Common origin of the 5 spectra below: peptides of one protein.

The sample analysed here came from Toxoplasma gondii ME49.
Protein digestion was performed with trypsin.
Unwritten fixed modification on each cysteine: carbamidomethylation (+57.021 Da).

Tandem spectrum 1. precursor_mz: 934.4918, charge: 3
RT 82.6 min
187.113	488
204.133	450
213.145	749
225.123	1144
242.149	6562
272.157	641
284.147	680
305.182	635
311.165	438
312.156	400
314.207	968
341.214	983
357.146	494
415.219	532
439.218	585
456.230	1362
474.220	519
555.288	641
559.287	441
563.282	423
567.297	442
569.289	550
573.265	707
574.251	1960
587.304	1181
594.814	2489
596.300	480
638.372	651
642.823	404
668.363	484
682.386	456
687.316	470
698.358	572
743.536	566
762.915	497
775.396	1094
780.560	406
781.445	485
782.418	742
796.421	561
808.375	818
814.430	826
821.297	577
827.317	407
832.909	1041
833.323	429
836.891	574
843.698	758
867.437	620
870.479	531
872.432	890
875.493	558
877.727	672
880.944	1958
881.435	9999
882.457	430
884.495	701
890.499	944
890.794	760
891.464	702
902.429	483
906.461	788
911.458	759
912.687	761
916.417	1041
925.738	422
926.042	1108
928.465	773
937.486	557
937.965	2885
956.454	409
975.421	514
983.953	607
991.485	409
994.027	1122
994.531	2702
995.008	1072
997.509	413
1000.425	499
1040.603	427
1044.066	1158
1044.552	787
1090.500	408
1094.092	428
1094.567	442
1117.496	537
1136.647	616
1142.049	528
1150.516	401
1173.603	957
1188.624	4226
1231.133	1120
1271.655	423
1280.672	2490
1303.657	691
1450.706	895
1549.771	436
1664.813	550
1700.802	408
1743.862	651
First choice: LQVDGTTVLLPN(+0.98)VFDPSELRSDVTGK (prob. 99%)
Assigned peaks: y2 = 204.133; y3 = 305.182; y8 = 875.493; y11 = 1188.624; y11^2 = 594.814; y12 = 1303.657; y13 = 1450.706; y14 = 1549.771; y14^2 = 775.396; y15 = 1664.813; y15^2 = 832.909; y16^2 = 881.435; y17^2 = 937.965; y18^2 = 994.531; y19^2 = 1044.066; y20^2 = 1094.567; y22^2 = 1173.603; y23^2 = 1231.133; y24^2 = 1280.672; b2 = 242.149; b3 = 341.214; b8 = 814.430; b10 = 1040.603; y16-18 = 1743.862; y16-18^2 = 872.432; y24-18^2 = 1271.655; b2-17 = 225.123; b4-17 = 439.218; b6-18 = 596.300; b8-18 = 796.421; PN(+0.98)V internal = 312.156; TVL internal = 314.207; PN(+0.98)VFD internal = 574.251

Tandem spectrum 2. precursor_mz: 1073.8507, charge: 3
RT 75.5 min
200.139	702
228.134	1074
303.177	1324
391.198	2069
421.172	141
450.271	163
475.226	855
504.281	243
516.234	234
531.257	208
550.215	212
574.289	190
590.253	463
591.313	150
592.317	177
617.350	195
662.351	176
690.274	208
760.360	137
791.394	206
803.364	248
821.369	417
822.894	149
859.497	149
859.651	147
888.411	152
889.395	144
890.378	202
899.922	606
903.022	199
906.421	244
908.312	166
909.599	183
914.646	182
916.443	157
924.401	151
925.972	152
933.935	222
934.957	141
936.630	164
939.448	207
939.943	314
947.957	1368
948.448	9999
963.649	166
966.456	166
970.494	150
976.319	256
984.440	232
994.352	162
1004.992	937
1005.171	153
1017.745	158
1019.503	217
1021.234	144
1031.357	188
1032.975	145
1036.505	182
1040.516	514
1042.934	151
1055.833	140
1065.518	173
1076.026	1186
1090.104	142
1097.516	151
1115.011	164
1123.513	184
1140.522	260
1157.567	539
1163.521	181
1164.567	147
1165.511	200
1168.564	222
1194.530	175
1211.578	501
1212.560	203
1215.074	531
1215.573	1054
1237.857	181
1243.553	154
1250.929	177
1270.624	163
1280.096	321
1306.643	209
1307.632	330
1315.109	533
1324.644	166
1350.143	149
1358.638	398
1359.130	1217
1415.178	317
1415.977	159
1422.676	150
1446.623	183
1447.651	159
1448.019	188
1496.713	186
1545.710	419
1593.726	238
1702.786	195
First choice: NLYLSAEDYAALPPGVVSGHFEEAVN(+0.98)GDQR (prob. 99%)
Assigned peaks: y2 = 303.177; y4 = 475.226; y5 = 590.253; y7 = 760.360; y8 = 889.395; y10 = 1165.511; y13 = 1446.623; y14 = 1545.710; y15^2 = 822.894; y17^2 = 899.922; y18^2 = 948.448; y19^2 = 1004.992; y20^2 = 1040.516; y21^2 = 1076.026; y22^2 = 1157.567; y23^2 = 1215.074; y25^2 = 1315.109; y26^2 = 1358.638; y27^2 = 1415.178; y28^2 = 1496.713; b2 = 228.134; b3 = 391.198; b4 = 504.281; b5 = 591.313; b6 = 662.351; b7 = 791.394; b8 = 906.421; b10 = 1140.522; b12 = 1324.644; y18-18^2 = 939.448; y18-17^2 = 939.943; b5-17 = 574.289; b8-18 = 888.411; b11-17 = 1194.530; b12-18 = 1306.643; b20-17^2 = 1019.503; a2 = 200.139; DYAA internal = 421.172; PPGVV internal = 450.271; y23^2 isotope = 1215.573; y26^2 isotope = 1359.130

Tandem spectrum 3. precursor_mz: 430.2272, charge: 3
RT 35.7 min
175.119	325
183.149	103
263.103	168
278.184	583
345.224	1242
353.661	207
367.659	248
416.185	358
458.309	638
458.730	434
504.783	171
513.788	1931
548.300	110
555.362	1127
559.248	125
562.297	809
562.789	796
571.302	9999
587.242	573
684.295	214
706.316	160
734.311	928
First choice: FN(+0.98)GREEPLGLR (prob. 99%)
Assigned peaks: y1 = 175.119; y3 = 345.224; y4 = 458.309; y5 = 555.362; y5^2 = 278.184; y9^2 = 513.788; y10^2 = 571.302; b2 = 263.103; b6 = 734.311; b6^2 = 367.659; b7^2 = 416.185; y9-18^2 = 504.783; y10-18^2 = 562.297; y10-17^2 = 562.789; a6 = 706.316

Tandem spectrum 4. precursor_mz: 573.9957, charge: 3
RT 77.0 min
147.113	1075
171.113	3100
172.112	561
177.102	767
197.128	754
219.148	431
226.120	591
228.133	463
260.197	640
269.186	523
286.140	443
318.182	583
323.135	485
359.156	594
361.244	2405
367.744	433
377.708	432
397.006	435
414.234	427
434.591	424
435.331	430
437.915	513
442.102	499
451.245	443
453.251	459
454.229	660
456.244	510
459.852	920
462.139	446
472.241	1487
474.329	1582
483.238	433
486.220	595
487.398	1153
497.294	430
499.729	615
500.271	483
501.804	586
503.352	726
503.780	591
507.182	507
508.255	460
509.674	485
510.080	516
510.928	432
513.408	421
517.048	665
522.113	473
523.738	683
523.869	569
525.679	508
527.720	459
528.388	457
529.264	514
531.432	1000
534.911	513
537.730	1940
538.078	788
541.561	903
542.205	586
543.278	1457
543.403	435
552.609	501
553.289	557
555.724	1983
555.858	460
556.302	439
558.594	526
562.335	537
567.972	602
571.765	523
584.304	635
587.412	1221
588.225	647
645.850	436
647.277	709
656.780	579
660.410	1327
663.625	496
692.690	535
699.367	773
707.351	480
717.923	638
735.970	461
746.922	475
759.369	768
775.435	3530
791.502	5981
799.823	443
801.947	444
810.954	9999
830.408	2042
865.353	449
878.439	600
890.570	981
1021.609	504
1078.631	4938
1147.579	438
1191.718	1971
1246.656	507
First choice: VADN(+0.98)KIGMVGFLITLK (prob. 99%)
Assigned peaks: y1 = 147.113; y2 = 260.197; y3 = 361.244; y4 = 474.329; y5 = 587.412; y6^2 = 367.744; y7 = 791.502; y8 = 890.570; y9 = 1021.609; y10 = 1078.631; y11 = 1191.718; y12^2 = 660.410; y13^2 = 717.923; y14^2 = 775.435; y15^2 = 810.954; b2 = 171.113; b3 = 286.140; b5 = 529.264; b7 = 699.367; b8 = 830.408; b12 = 1246.656; y15-18^2 = 801.947; GFL internal = 318.182; DN(+0.98)K internal = 359.156; N(+0.98)KIG internal = 414.234; DN(+0.98)KI internal = 472.241

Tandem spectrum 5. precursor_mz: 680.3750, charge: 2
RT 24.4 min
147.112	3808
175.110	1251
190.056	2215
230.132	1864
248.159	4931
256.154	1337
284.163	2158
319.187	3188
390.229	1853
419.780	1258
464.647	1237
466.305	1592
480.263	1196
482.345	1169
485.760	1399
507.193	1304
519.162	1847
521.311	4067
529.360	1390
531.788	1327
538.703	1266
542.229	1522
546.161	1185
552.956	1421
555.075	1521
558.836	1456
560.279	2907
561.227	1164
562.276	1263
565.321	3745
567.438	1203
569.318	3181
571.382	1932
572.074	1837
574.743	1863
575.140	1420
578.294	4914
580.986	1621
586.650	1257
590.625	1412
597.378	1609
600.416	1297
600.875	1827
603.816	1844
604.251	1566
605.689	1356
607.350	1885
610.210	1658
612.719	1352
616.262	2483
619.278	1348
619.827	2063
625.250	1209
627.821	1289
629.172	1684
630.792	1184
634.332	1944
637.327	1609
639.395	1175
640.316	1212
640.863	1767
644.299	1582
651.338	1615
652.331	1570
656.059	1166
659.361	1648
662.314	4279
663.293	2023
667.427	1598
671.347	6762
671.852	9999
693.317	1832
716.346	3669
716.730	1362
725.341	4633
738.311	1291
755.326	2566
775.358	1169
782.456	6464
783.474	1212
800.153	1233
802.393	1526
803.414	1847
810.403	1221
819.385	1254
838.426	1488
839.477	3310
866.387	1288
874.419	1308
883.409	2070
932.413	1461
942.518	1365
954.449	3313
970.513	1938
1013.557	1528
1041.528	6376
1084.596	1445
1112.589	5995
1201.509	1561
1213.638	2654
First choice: RVLIANN(+0.98)GMAATK (prob. 99%)
Assigned peaks: y1 = 147.112; y2 = 248.159; y4 = 390.229; y6 = 578.294; y7 = 693.317; b4 = 482.345; b6 = 667.427; b7 = 782.456; b8 = 839.477; b9 = 970.513; b9^2 = 485.760; b11 = 1112.589; b12 = 1213.638; y6-18 = 560.279; a9 = 942.518; a11 = 1084.596; prec-17^2 = 671.852

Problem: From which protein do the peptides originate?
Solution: Acetyl-CoA carboxylase ACC1 (ACC1, S8FE00).